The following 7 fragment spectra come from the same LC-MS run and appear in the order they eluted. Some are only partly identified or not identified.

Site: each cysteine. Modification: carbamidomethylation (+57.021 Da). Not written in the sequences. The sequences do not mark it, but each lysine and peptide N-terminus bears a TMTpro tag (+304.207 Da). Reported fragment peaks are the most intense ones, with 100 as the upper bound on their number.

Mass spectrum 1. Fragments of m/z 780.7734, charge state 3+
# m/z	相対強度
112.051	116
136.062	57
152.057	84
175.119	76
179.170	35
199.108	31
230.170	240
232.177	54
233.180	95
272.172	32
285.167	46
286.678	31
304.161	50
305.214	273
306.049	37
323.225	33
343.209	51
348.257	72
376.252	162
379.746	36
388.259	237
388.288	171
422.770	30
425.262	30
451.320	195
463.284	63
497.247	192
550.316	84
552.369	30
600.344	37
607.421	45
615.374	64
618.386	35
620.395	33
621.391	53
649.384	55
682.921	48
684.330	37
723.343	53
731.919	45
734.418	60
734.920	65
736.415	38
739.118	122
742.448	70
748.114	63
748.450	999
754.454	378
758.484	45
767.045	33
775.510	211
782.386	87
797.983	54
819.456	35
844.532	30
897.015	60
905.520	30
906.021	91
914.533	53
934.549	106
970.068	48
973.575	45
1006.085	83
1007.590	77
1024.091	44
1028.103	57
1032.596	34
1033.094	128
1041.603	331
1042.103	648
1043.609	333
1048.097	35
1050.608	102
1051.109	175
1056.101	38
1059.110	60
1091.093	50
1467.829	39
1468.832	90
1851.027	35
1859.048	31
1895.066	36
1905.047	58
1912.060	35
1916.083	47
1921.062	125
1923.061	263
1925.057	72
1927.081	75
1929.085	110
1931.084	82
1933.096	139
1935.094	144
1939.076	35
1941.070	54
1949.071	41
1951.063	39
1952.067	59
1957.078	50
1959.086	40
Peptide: ASSVSTKES[Phospho]PARK (0.99)
Share of listed intensity explained: 20%
Bond coverage: 8 of 12
Protein's organism: Homo sapiens
Explained peaks: 451.320 = y_1, 607.421 = y_2, 775.510 = y_4, 388.259 = y_4++, 376.252 = b_1, 463.284 = b_2, 550.316 = b_3, 649.384 = b_4, 736.415 = b_5, 758.484 = y_4-NH3, 379.746 = y_4-NH3++, 844.532 = y_5-H3PO4, 422.770 = y_5-H3PO4++, 973.575 = y_6-H3PO4, 819.456 = b_6-H2O, 1467.829 = b_9-H3PO4, 734.418 = b_9-H3PO4++, 348.257 = a_1, 621.391 = a_4, 748.114 = p-H3PO4+++, 305.214 = cleaved tag, 734.920 = b_9-H3PO4++ isotope

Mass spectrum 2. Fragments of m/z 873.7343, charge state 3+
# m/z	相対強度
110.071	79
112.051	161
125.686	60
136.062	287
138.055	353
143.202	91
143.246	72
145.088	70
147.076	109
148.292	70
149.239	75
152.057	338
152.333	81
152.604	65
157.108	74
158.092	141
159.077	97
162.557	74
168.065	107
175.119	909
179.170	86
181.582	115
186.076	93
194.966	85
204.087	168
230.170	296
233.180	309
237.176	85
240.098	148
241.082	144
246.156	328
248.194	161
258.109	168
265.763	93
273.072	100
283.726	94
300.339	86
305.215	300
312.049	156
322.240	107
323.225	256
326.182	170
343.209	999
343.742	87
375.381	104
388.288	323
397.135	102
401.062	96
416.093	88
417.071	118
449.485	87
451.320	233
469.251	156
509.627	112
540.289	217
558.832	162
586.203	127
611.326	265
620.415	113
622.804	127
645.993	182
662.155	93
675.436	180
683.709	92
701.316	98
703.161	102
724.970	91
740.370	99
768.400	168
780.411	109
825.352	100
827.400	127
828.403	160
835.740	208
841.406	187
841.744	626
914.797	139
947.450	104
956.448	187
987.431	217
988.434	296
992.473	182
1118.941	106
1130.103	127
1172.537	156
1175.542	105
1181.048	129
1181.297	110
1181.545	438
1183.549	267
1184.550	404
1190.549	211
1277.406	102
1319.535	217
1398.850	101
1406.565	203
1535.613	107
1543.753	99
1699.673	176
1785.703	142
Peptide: KSYESSEDCSEAAGS[Phospho]PAR (0.99)
Share of listed intensity explained: 25%
Bond coverage: 4 of 17
Protein's organism: Homo sapiens
Explained peaks: 175.119 = y_1, 246.156 = y_2, 343.209 = y_3, 558.832 = b_4++, 157.108 = y_1-H2O, 158.092 = y_1-NH3, 326.182 = y_3-NH3, 469.251 = y_5-H3PO4, 540.289 = y_6-H3PO4, 611.326 = y_7-H3PO4, 740.370 = y_8-H3PO4, 827.400 = y_9-H3PO4, 987.431 = y_10-H3PO4, 947.450 = b_11-NH3++, 305.215 = cleaved tag

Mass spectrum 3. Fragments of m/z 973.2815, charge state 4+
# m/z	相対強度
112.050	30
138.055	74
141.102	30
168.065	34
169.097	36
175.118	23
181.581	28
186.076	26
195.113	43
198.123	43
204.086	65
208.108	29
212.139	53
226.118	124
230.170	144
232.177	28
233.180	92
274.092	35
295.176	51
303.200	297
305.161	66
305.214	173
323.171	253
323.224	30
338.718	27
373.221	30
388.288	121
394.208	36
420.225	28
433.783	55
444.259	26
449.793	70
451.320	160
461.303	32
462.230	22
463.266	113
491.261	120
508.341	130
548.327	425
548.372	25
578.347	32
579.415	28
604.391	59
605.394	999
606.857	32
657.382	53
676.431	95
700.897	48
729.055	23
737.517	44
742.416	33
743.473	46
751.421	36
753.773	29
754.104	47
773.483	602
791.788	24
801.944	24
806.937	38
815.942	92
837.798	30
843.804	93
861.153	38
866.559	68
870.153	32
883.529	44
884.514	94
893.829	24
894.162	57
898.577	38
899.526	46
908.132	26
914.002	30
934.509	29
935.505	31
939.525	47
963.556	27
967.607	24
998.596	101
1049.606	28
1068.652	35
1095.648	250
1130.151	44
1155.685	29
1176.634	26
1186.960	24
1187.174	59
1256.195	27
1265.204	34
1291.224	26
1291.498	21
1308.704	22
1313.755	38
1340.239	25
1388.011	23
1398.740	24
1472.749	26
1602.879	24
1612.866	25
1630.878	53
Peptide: KETTSGTSTEPVKNSS[Phospho]PAPPQPAPGK (0.80); or KETTSGTSTEPVKNS[Phospho]SPAPPQPAPGK (0.15)
Localization is not certain.
Protein's organism: Homo sapiens
Explained peaks (best match): 451.320 = y_1, 508.341 = y_2, 605.394 = y_3, 303.200 = y_3++, 676.431 = y_4, 338.718 = y_4++, 773.483 = y_5, 998.596 = y_7, 1095.648 = y_8, 548.327 = y_8++, 737.517 = b_1, 866.559 = b_2, 433.783 = b_2++, 967.607 = b_3, 1068.652 = b_4, 1155.685 = b_5, 578.347 = b_5++, 606.857 = b_6++, 1313.755 = b_7, 657.382 = b_7++, 700.897 = b_8++, 751.421 = b_9++, 1630.878 = b_10, 815.942 = b_10++, 914.002 = b_12++, 1130.151 = b_13++, 753.773 = b_13+++, 1187.174 = b_14++, 791.788 = b_14+++, 884.514 = y_6-NH3, 742.416 = b_9-H2O++, 1612.866 = b_10-H2O, 806.937 = b_10-H2O++, 1265.204 = b_16-H3PO4++, 1602.879 = a_10, 141.102 = PA-CO internal, 169.097 = PA internal, 195.113 = PP internal, 198.123 = PQ-CO internal, 226.118 = PQ internal, 323.171 = PPQ internal, 394.208 = APPQ internal, 420.225 = PPQP internal, 491.261 = PAPPQ internal, 743.473 = PVKN internal, 305.214 = cleaved tag, 754.104 = b_13+++ isotope

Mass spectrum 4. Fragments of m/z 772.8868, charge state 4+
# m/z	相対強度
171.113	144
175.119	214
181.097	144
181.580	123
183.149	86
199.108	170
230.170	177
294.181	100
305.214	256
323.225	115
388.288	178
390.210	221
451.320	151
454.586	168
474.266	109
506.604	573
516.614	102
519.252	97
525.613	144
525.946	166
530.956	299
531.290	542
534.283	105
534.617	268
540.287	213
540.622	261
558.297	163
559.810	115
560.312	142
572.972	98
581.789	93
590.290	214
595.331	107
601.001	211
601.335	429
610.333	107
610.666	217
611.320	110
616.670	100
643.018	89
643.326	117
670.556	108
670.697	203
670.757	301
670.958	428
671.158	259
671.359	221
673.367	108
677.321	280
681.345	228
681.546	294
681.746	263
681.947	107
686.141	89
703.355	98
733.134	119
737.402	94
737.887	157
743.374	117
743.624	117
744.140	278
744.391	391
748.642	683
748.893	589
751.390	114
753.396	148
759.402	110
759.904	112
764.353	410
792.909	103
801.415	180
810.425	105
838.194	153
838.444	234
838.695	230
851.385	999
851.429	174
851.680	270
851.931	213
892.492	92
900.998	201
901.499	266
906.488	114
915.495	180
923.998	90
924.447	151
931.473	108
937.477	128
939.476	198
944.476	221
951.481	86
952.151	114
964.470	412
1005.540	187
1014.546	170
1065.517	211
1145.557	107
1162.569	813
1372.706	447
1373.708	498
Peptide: LREQGTESRSS[Phospho]TPLPTISSSAENTR (0.30); or LREQGTES[Phospho]RSSTPLPTISSSAENTR (0.25); or LREQGTESRS[Phospho]STPLPTISSSAENTR (0.25); or LREQGTESRSST[Phospho]PLPTISSSAENTR (0.10)
Localization is not certain.
Protein's organism: Homo sapiens
Explained peaks (best match): 175.119 = y_1, 390.210 = y_3, 519.252 = y_4, 590.290 = y_5, 677.321 = y_6, 764.353 = y_7, 851.385 = y_8, 964.470 = y_9, 1065.517 = y_10, 1162.569 = y_11, 581.789 = y_11++, 1372.706 = y_13, 559.810 = b_7++, 454.586 = b_9+++, 759.402 = b_11-H3PO4++, 305.214 = cleaved tag, 560.312 = b_7++ isotope, 759.904 = b_11-H3PO4++ isotope, 1373.708 = y_13 isotope

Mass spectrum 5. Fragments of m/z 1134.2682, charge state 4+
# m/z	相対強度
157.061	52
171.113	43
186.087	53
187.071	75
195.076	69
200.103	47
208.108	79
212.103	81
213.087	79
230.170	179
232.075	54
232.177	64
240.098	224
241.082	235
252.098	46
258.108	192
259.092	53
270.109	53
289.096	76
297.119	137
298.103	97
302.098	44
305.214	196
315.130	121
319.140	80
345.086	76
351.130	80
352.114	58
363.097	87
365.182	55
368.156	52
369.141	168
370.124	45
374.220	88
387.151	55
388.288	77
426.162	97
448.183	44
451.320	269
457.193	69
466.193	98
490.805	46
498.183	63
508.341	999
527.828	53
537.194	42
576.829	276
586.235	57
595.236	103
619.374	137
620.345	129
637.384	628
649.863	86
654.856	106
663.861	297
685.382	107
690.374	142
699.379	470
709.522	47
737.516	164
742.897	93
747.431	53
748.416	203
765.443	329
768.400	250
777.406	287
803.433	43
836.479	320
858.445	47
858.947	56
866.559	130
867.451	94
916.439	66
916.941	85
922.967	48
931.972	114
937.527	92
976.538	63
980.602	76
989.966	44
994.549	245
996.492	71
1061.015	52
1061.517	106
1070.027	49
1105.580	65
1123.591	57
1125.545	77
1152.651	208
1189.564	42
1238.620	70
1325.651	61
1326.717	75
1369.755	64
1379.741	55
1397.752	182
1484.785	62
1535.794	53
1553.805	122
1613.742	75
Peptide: KEGGGDSSASS[Phospho]PTEEEQEQGEIGACSDEGTAQEGK (0.98)
Share of listed intensity explained: 75%
Bond coverage: 20 of 34
Protein's organism: Homo sapiens
Explained peaks: 451.320 = y_1, 508.341 = y_2, 637.384 = y_3, 765.443 = y_4, 836.479 = y_5, 937.527 = y_6, 994.549 = y_7, 1123.591 = y_8, 1238.620 = y_9, 1325.651 = y_10, 1613.742 = y_13, 737.516 = b_1, 866.559 = b_2, 980.602 = b_4, 490.805 = b_4++, 1152.651 = b_6, 576.829 = b_6++, 620.345 = b_7++, 1326.717 = b_8, 663.861 = b_8++, 1397.752 = b_9, 699.379 = b_9++, 1484.785 = b_10, 742.897 = b_10++, 989.966 = b_14++, 619.374 = y_3-H2O, 747.431 = y_4-H2O, 748.416 = y_4-NH3, 374.220 = y_4-H2O++, 976.538 = y_7-H2O, 1105.580 = y_8-H2O, 654.856 = b_8-H2O++, 1379.741 = b_9-H2O, 690.374 = b_9-H2O++, 1553.805 = b_11-H3PO4, 777.406 = b_11-H3PO4++, 916.439 = b_13-H2O++, 1070.027 = b_16-H3PO4++, 709.522 = a_1, 1369.755 = a_9, 171.113 = IG internal, 186.087 = QG internal, 187.071 = EG internal, 200.103 = AQ internal, 232.075 = AC internal, 240.098 = EQ-H2O internal, 241.082 = EE-H2O internal, 258.108 = EQ internal, 259.092 = EE internal, 289.096 = GAC internal, 297.119 = EQG-H2O internal, 302.098 = DEG internal, 315.130 = EQG internal, 345.086 = CSD-H2O internal, 363.097 = CSD internal, 369.141 = EEQ-H2O internal, 387.151 = EEQ internal, 457.193 = PTEE internal, 586.235 = PTEEE internal, 305.214 = cleaved tag, 916.941 = b_13-H2O++ isotope

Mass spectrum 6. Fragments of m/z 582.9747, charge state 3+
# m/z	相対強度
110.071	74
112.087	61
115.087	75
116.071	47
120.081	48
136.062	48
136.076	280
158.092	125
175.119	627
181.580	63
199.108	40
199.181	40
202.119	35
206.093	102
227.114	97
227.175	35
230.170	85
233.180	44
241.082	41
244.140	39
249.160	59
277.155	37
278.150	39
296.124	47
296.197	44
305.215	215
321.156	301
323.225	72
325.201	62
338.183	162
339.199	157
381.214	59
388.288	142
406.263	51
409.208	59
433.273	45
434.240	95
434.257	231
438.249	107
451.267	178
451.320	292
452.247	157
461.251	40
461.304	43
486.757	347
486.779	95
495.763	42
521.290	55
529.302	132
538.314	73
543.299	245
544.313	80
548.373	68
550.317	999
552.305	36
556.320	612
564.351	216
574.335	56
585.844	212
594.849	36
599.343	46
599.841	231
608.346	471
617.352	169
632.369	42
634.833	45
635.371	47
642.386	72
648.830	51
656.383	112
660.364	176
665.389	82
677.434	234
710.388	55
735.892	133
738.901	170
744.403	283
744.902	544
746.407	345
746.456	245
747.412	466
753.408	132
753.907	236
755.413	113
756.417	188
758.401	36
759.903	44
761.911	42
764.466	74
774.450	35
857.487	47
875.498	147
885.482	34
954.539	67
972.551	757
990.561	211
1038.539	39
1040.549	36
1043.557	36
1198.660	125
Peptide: ESRPES[Phospho]IIIYR (0.99)
Share of listed intensity explained: 51%
Bond coverage: 10 of 10
Protein's organism: Homo sapiens
Explained peaks: 175.119 = y_1, 338.183 = y_2, 451.267 = y_3, 564.351 = y_4, 677.434 = y_5, 434.257 = b_1, 521.290 = b_2, 339.199 = b_3++, 774.450 = b_4, 452.247 = b_5++, 648.830 = b_8++, 158.092 = y_1-NH3, 321.156 = y_2-NH3, 434.240 = y_3-NH3, 746.456 = y_6-H3PO4, 875.498 = y_7-H3PO4, 438.249 = y_7-H3PO4++, 972.551 = y_8-H3PO4, 486.779 = y_8-H3PO4++, 608.346 = y_10-H3PO4++, 660.364 = b_3-NH3, 885.482 = b_5-H2O, 486.757 = b_6-H3PO4++, 543.299 = b_7-H3PO4++, 599.841 = b_8-H3PO4++, 656.383 = b_9-H3PO4++, 406.263 = a_1, 550.317 = p-H3PO4+++, 199.181 = II-CO internal, 227.175 = II internal, 244.140 = SR internal, 249.160 = IY-CO internal, 277.155 = IY internal, 112.087 = imm R-NH3, 136.076 = imm Y, 305.215 = cleaved tag

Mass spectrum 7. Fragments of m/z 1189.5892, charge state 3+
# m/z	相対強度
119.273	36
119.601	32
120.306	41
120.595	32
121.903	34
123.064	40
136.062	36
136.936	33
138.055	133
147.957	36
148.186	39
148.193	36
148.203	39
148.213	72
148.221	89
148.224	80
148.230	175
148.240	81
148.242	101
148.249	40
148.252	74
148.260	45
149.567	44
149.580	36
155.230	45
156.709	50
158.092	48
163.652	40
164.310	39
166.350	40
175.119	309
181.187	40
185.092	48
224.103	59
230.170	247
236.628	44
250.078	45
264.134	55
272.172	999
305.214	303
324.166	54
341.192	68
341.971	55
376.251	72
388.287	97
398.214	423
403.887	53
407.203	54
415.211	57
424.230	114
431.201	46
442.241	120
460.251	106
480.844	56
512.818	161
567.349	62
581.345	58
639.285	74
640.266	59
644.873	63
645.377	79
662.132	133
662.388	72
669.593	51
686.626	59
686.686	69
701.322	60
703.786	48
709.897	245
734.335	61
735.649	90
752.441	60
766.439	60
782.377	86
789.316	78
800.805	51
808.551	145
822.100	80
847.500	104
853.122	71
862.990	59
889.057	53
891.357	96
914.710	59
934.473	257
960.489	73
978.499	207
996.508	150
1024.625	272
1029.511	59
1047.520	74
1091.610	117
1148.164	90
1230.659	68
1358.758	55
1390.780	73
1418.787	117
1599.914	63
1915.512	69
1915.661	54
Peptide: AVS[Phospho]ASPVISATSSGAGVPGGLFRAEPLYST[Phospho]PR (0.10); or AVS[Phospho]AS[Phospho]PVISATSSGAGVPGGLFRAEPLYSTPR (0.10); or AVSAS[Phospho]PVISATSSGAGVPGGLFRAEPLYST[Phospho]PR (0.10); or other (0.70)
Localization is not certain.
Explained peaks (best match): 175.119 = y_1, 272.172 = y_2, 376.251 = b_1, 996.508 = b_7, 158.092 = y_1-NH3, 442.241 = y_4-H3PO4, 1047.520 = y_20-H2O++, 782.377 = b_5-H2O, 978.499 = b_7-H2O, 305.214 = cleaved tag

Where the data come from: The sample comes from Homo sapiens. Sample details: material: cortical organoids. The digest was prepared with trypsin. Run on Orbitrap Fusion Lumos, fragmented with HCD.